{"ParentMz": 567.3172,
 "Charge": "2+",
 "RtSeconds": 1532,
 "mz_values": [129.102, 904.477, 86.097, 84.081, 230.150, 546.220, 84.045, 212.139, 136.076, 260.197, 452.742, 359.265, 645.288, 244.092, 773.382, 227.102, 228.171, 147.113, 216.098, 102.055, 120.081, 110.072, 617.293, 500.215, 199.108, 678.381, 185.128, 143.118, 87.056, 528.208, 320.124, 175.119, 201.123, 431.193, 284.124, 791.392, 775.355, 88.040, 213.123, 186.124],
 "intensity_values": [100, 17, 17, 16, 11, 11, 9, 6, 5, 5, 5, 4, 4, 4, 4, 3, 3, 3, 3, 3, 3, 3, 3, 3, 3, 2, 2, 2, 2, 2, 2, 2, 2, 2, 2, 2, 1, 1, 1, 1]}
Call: TKPEGFDVKI
Chance of being right: 90%
PTMs: none; Calculated monoisotopic mass: 1132.6128 Da; Explained intensity: 45%; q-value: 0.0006; Protein: UDP-N-acetylglucosamine 2-epimerase (non-hydrolyzing) (Cthe_2601, A3DIM2); Taxon: Acetivibrio thermocellus; Order taken from the database: T1-K2, P3-E4, G5-D7, K9-I10
Assigned peaks:
mz,ion
260.197,y2+
359.265,y3+
678.381,y6+
904.477,y8+
452.742,y8++
230.150,b2+
775.355,b7+
212.139,b2-H2O+
213.123,b2-NH3+
284.124,int(PEG)
320.124,int(GFD)
431.193,int(PEGF)
546.220,int(PEGFD)
645.288,int(PEGFDV)
84.045,immonium E-H2O
84.081,immonium K-NH3
86.097,immonium L/I
88.040,immonium D
102.055,immonium E
120.081,immonium F

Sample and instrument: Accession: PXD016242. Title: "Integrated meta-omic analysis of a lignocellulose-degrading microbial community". The sample: organism: SEM1b microbial consortium (Ruminiclostridium thermocellum, Coprothermobacter proteolyticus, Methanothermobacter thermautotrophicus and others); material: cells from culture; medium: spruce cellulose medium; time: 23 h. Proteins were subjected to digestion with trypsin. These are HCD spectra acquired on Q Exactive.